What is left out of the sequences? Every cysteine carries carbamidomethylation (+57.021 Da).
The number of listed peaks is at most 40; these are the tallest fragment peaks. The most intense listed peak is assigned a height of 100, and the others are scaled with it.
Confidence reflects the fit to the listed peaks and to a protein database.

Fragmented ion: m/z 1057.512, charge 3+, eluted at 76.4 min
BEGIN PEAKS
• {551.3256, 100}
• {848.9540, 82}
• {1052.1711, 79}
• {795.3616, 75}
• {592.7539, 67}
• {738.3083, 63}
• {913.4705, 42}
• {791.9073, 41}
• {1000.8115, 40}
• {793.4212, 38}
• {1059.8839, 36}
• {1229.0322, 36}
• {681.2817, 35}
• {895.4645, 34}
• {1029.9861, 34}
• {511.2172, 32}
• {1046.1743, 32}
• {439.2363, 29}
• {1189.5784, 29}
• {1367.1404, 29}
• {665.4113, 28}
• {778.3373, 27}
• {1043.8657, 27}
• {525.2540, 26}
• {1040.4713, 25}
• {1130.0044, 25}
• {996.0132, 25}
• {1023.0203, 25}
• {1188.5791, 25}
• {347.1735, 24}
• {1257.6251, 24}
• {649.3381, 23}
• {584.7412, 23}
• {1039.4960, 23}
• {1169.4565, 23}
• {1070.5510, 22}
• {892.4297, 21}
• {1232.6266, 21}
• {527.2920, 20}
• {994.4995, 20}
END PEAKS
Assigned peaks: y5 = 551.33, y11++ = 649.34, y14++ +PTS = 791.91, y20++ = 1188.58, b3 +QAF = 347.17
Potential peptides:
1. QAFYNGNPEYYQLPTSQEQTFILGYAK - 0.60
2. another sequence or form - 0.40
Measured neutral mass: 3169.514 Da

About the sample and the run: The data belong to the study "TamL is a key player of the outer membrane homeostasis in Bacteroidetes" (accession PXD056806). Material from Flavobacterium johnsoniae was analysed. The digest was prepared with trypsin. The peptides were measured on timsTOF Pro.